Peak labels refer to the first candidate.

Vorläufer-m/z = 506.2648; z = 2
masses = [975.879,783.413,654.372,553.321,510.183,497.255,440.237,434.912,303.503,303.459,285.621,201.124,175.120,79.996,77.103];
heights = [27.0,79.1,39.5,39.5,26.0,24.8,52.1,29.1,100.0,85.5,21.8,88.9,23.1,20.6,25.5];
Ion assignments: 175.12: y1 +R, 440.24: y3 +QH, 553.32: y4 +L, 654.37: y5 +T, 783.41: y6 +E, 201.12: a2, 497.26: precursor-H2O^2
Sequences that fit:
1. EVETLQHR (confidence 99%)
PTMs: none; Elemental formula: C42H70N14O15; Explained intensity: 51%; Protein match: AT25567p (Dmel\CG6607, Q9VC66); Location: 182-189; Observed mass: 1010.515 Da

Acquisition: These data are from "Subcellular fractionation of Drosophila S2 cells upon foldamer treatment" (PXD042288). Species sampled: Drosophila melanogaster. Experimental condition: material: cultured cells; medium: Schneider's Drosophila medium; time: 48 h. Proteins were subjected to digestion with trypsin. MS2 spectra: HCD, acquired on Q Exactive HF.